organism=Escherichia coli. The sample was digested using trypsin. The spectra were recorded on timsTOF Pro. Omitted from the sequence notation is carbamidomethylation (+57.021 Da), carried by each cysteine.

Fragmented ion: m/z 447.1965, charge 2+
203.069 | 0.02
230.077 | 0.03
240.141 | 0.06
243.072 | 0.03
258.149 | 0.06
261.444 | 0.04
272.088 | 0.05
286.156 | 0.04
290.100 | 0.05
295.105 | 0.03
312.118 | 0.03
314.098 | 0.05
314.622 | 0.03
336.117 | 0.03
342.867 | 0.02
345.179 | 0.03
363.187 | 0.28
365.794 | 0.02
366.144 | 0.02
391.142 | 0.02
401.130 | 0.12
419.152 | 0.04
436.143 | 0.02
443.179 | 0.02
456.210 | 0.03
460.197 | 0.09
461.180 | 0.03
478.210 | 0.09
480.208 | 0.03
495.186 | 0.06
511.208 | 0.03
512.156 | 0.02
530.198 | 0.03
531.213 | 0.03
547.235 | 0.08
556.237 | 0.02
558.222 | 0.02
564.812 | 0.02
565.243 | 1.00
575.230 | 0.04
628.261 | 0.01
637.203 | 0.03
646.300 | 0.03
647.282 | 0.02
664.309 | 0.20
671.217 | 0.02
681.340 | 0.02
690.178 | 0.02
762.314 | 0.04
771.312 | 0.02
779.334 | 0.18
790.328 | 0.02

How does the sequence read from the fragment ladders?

The neutral mass of the precursor (m/z 447.1965, 2+) is 892.378 Da.

The y series is read from the C-terminus and starts from water plus a proton (19.018):
y? 363.187: +344.169 = an unassigned stretch
y? 478.210: +115.023 = D
y? 565.243: +87.033 = S
y? 664.309: +99.066 = V
y? 779.334: +115.025 = D
Delta (MH+ - last y): 114.05 = N

b series, N-terminal residue first, counted from a proton (1.007):
b2 230.077: +229.070 = possibly D + N (order not shown)
b? 531.213: +301.136 = an unassigned stretch
MH+ minus water minus the last b ion: 344.16 = an unassigned stretch

What the steps support is NDVSD[gap 344.169]; they leave the rest open.

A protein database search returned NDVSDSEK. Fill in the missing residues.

344.169 Da is SEK, whose residues add up to 344.170.
Calculated mass 892.377 Da; observed 892.378 Da.

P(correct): 0.99
Explained peaks: b2 (230.077) | y2-H2O (258.149) | b3-NH3 (312.118) | y3-H2O (345.179) | y3 (363.187) | y4-H2O (460.197) | y4-NH3 (461.180) | y4 (478.210) | b5 (531.213) | y5-H2O (547.235) | y5 (565.243) | y6-H2O (646.300) | y6-NH3 (647.282) | y6 (664.309) | y7-NH3 (762.314) | y7 (779.334)